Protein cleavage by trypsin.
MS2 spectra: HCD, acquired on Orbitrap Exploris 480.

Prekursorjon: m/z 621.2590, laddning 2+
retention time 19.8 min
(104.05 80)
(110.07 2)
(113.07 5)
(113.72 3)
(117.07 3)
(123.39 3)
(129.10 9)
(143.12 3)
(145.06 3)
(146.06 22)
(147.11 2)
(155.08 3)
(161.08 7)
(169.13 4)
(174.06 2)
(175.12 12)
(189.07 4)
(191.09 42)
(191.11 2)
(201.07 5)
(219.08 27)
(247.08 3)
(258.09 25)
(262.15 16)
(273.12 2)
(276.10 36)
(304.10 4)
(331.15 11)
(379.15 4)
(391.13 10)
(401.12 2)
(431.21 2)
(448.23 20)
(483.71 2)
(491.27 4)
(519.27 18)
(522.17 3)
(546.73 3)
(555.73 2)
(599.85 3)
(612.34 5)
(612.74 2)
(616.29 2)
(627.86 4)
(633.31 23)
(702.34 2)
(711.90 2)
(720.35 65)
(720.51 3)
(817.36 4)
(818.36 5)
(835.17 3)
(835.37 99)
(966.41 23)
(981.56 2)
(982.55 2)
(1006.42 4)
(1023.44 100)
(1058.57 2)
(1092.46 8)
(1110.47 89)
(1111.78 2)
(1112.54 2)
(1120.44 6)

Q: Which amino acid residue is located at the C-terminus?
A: Arginine [R].

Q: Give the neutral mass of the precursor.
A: Subtract 1.00728 from the m/z and multiply the result by 2: 1240.503 Da.

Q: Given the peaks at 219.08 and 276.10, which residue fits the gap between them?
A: Between the peaks lies a gap of 57.02, matching glycine (G), for which the residue mass is 57.02.

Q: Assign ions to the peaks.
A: 104.05 [imm M] | 117.07 [int SG-CO] | 145.06 [int SG] | 161.08 [int GM-CO] | 175.12 [y1] | 189.07 [int GM] | 191.09 [a2] | 201.07 [b2-H2O] | 219.08 [b2] | 247.08 [int MD] | 258.09 [b3-H2O] | 262.15 [y2] | 273.12 [int SNA] | 276.10 [b3] | 304.10 [int GMD] | 391.13 [int SGMD] | 431.21 [y3-NH3] | 448.23 [y3] | 483.71 [y8^2] | 519.27 [y4] | 522.17 [b5] | 546.73 [y10-H2O^2] | 555.73 [y10^2] | 612.74 [prec-NH3^2] | 616.29 [y5-NH3] | 633.31 [y5] | 702.34 [y6-H2O] | 720.35 [y6] | 817.36 [y7-H2O] | 818.36 [y7-NH3] | 835.37 [y7] | 966.41 [y8] | 1006.42 [y9-NH3] | 1023.44 [y9] | 1092.46 [y10-H2O] | 1110.47 [y10]

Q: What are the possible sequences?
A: MSGMDSNAWSR (confidence 99%)